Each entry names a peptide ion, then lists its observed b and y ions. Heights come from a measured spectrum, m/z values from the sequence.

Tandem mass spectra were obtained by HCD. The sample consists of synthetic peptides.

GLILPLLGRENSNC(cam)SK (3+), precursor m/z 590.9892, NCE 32
1) 147.113 : 30 = y1
2) 171.113 : 70 = b2
3) 234.145 : 40 = y2
4) 284.197 : 250 = b3
5) 394.175 : 20 = y3
6) 397.281 : 20 = b4
7) 526.233 : 30 = y9++
8) 582.775 : 90 = y10++
9) 639.317 : 80 = y11++
10) 687.843 : 999 = y12++
11) 744.385 : 280 = y13++
12) 800.927 : 110 = y14++
13) 1051.458 : 30 = y9
14) 1164.543 : 30 = y10
15) 1277.627 : 10 = y11
16) 1374.679 : 10 = y12

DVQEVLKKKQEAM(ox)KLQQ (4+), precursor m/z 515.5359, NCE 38
1) 147.076 : 999 = y1
2) 215.103 : 340 = b2
3) 275.135 : 190 = y2
4) 343.161 : 40 = b3
5) 388.219 : 60 = y3
6) 472.204 : 50 = b4
7) 496.957 : 120 = y12+++
8) 516.314 : 140 = y4
9) 529.980 : 100 = y13+++
10) 560.295 : 110 = y9++
11) 572.994 : 140 = y14+++
12) 615.680 : 100 = y15+++
13) 624.342 : 270 = y10++
14) 638.356 : 60 = b16+++
15) 663.349 : 110 = y5
16) 688.390 : 270 = y11++
17) 734.387 : 110 = y6
18) 744.932 : 300 = y12++
19) 794.466 : 180 = y13++
20) 858.987 : 60 = y14++
21) 863.429 : 90 = y7
22) 1119.583 : 30 = y9
23) 1247.678 : 20 = y10

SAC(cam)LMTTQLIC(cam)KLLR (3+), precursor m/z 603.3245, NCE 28
1) 159.076 : 170 = b2
2) 175.119 : 40 = y1
3) 288.203 : 20 = y2
4) 319.107 : 230 = b3
5) 345.210 : 20 = y5++
6) 401.287 : 20 = y3
7) 401.752 : 10 = y6++
8) 432.191 : 50 = b4
9) 458.294 : 10 = y7++
10) 522.323 : 40 = y8++
11) 529.382 : 20 = y4
12) 572.847 : 150 = y9++
13) 623.371 : 460 = y10++
14) 688.891 : 999 = y11++
15) 745.433 : 689 = y12++
16) 802.497 : 110 = y6
17) 825.449 : 609 = y13++
18) 860.967 : 20 = y14++
19) 915.581 : 70 = y7
20) 1043.639 : 50 = y8
21) 1144.687 : 30 = y9
22) 1245.735 : 40 = y10
23) 1376.775 : 20 = y11

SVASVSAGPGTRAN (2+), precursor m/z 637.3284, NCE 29
1) 187.108 : 310 = b2
2) 258.145 : 150 = b3
3) 345.177 : 150 = b4
4) 544.278 : 50 = y12++
5) 615.321 : 260 = y6
6) 672.342 : 559 = y7
7) 743.379 : 240 = y8
8) 830.411 : 999 = y9
9) 929.480 : 130 = y10
10) 1016.512 : 180 = y11
11) 1087.549 : 190 = y12

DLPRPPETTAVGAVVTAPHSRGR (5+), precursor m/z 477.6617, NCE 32
1) 175.119 : 60 = y1
2) 229.118 : 210 = b2
3) 232.140 : 20 = y2
4) 237.133 : 20 = y6+++
5) 306.670 : 20 = y5++
6) 327.518 : 10 = y9+++
7) 355.196 : 290 = y6++
8) 390.715 : 250 = y7++
9) 403.227 : 20 = y12+++
10) 441.239 : 979 = y8++
11) 482.272 : 110 = b4
12) 490.773 : 999 = y9++
13) 504.261 : 100 = b9++
14) 539.780 : 80 = b10++
15) 540.307 : 360 = y10++
16) 575.826 : 180 = y11++
17) 589.314 : 30 = b11++
18) 604.336 : 969 = y12++
19) 617.825 : 60 = b12++
20) 635.010 : 20 = y19+++
21) 653.344 : 20 = b13++
22) 653.871 : 240 = y13++
23) 689.389 : 100 = y14++
24) 709.385 : 40 = y6
25) 739.913 : 20 = y15++
26) 780.422 : 30 = y7
27) 805.420 : 10 = b7
28) 1007.516 : 20 = b9
29) 1078.553 : 50 = b10

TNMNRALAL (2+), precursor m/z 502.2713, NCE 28
1) 132.102 : 627 = y1
2) 203.139 : 720 = y2
3) 216.098 : 604 = b2
4) 309.145 : 46 = b5++
5) 344.663 : 186 = b6++
6) 347.138 : 46 = b3
7) 387.260 : 23 = y4
8) 401.205 : 116 = b7++
9) 436.724 : 70 = b8++
10) 543.361 : 93 = y5
11) 617.282 : 116 = b5
12) 657.404 : 395 = y6
13) 688.320 : 418 = b6
14) 788.445 : 999 = y7
15) 801.404 : 837 = b7
16) 872.441 : 581 = b8
17) 902.488 : 139 = y8

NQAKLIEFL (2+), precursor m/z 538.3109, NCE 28
1) 132.102 : 709 = y1
2) 243.109 : 519 = b2
3) 279.170 : 999 = y2
4) 314.146 : 180 = b3
5) 399.229 : 150 = b7++
6) 408.213 : 70 = y3
7) 442.241 : 70 = b4
8) 472.764 : 80 = b8++
9) 521.297 : 120 = y4
10) 555.325 : 310 = b5
11) 668.409 : 290 = b6
12) 762.476 : 160 = y6
13) 797.452 : 909 = b7
14) 833.513 : 569 = y7
15) 944.520 : 360 = b8

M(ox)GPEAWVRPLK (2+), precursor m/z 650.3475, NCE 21
1) 147.113 : 180 = y1
2) 205.064 : 140 = b2
3) 302.117 : 40 = b3
4) 357.250 : 420 = y3
5) 431.159 : 270 = b4
6) 502.197 : 330 = b5
7) 513.351 : 509 = y4
8) 548.319 : 999 = y9++
9) 576.830 : 110 = y10++
10) 577.295 : 220 = b10++
11) 612.419 : 360 = y5
12) 688.276 : 230 = b6
13) 787.344 : 240 = b7
14) 798.498 : 490 = y6
15) 869.536 : 320 = y7
16) 943.445 : 260 = b8
17) 1095.631 : 110 = y9
18) 1152.652 : 60 = y10

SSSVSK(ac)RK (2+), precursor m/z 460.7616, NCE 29
1) 147.113 : 270 = y1
2) 175.071 : 290 = b2
3) 262.103 : 120 = b3
4) 280.679 : 100 = y4++
5) 303.214 : 40 = y2
6) 330.214 : 190 = y5++
7) 373.730 : 919 = y6++
8) 417.246 : 500 = y7++
9) 473.319 : 120 = y3
10) 560.352 : 999 = y4
11) 659.420 : 380 = y5
12) 746.452 : 649 = y6
13) 774.410 : 110 = b7
14) 833.484 : 80 = y7